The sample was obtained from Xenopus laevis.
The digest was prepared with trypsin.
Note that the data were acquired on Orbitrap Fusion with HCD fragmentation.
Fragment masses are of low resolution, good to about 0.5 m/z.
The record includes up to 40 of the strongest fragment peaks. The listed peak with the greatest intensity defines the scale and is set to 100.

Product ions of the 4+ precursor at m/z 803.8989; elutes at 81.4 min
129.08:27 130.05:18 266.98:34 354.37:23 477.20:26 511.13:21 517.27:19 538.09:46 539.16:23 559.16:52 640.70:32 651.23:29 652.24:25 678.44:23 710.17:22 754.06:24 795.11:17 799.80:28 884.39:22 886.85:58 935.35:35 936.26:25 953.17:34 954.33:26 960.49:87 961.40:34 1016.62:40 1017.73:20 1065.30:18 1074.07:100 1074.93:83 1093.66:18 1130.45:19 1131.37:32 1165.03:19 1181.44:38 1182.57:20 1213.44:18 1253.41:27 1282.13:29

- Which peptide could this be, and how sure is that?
  HESAILGSGTIDLFDDAKESEIGHMPTTIK
Assignment confidence: almost certain

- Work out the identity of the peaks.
  266.98 -> b2; 477.20 -> b10++; 538.09 -> b5; 559.16 -> y5; 651.23 -> b6; 754.06 -> y20+++; 884.39 -> y8; 886.85 -> y16++; 935.35 -> b10-H2O; 936.26 -> b10-H2O isotope; 1016.62 -> y18++; 1074.07 -> y19++; 1130.45 -> y20++; 1165.03 -> b22++; 1181.44 -> b12; 1182.57 -> b12 isotope; 1213.44 -> y11

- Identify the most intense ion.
  The ion at m/z 1074.07 is y19++, corresponding to the last 19 residues (DLFDDAKESEIGHMPTTIK), charge 2+.